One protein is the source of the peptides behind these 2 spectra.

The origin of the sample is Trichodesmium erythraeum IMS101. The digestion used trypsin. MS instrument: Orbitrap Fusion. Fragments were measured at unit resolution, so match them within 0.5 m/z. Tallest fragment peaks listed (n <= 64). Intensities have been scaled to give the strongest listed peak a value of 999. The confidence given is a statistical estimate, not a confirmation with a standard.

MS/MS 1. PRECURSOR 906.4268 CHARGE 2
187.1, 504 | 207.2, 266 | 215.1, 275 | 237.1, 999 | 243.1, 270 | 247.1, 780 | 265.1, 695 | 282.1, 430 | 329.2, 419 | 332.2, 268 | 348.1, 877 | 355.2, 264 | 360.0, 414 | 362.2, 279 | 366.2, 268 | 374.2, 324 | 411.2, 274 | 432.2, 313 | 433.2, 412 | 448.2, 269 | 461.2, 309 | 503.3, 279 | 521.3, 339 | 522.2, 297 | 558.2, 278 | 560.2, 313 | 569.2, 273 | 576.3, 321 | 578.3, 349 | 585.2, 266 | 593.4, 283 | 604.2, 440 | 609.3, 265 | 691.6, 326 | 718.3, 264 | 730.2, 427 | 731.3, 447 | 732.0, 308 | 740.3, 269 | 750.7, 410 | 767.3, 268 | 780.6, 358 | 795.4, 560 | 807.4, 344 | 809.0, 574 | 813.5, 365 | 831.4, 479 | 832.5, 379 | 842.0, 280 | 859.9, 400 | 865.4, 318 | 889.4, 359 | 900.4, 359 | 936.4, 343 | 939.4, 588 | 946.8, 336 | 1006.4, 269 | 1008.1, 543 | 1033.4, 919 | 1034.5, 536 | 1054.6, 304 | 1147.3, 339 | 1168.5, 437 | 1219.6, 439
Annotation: y3 at 360.0; y5 at 604.2; y7 at 831.4; y9 at 1033.4; y10 at 1219.6; b2 at 265.1; b3 at 366.2; b5 at 593.4; b2-H2O at 247.1; b3-H2O at 348.1; b4-H2O at 461.2; b5-NH3 at 576.3; a2 at 237.1; y9 M+1 at 1034.5
Proposed peptide: TYTINWSDNIDENVK
Est. probability: 0.99

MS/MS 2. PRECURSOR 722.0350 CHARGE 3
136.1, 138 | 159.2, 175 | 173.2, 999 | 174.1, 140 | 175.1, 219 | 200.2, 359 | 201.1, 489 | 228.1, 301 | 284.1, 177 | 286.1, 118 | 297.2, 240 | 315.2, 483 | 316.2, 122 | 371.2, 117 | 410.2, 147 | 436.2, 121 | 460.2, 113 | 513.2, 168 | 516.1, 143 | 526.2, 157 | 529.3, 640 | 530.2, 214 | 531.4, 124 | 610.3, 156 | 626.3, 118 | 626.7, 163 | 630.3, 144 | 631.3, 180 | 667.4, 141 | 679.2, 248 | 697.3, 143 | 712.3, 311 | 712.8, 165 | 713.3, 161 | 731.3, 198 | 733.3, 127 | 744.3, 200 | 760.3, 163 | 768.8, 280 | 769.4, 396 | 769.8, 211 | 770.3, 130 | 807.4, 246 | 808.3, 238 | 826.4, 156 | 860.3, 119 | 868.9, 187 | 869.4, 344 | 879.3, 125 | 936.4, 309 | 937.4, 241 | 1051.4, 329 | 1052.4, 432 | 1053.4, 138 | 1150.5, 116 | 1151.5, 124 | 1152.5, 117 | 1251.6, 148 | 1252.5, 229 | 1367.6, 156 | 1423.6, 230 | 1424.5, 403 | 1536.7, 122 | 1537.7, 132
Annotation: y1 at 175.1; y3 at 436.2; y5 at 679.2; y6 at 807.4; y7 at 936.4; y8 at 1051.4; y8^2+ at 526.2; y9 at 1150.5; y10 at 1251.6; y10^2+ at 626.7; y12 at 1423.6; y12^2+ at 712.3; y13 at 1536.7; y13^2+ at 768.8; y13^3+ at 513.2; y15^2+ at 868.9; b2 at 201.1; b3 at 315.2; b7^2+ at 371.2; b3-H2O at 297.2; b4-H2O at 410.2; b6-H2O at 610.3; a2 at 173.2; y13 M+1 at 1537.7
Proposed peptide: TVNISILGDTVDEKNENFR
Est. probability: 0.99

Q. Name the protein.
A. Na-Ca exchanger/integrin-beta4 (Tery_1906, Q114B3).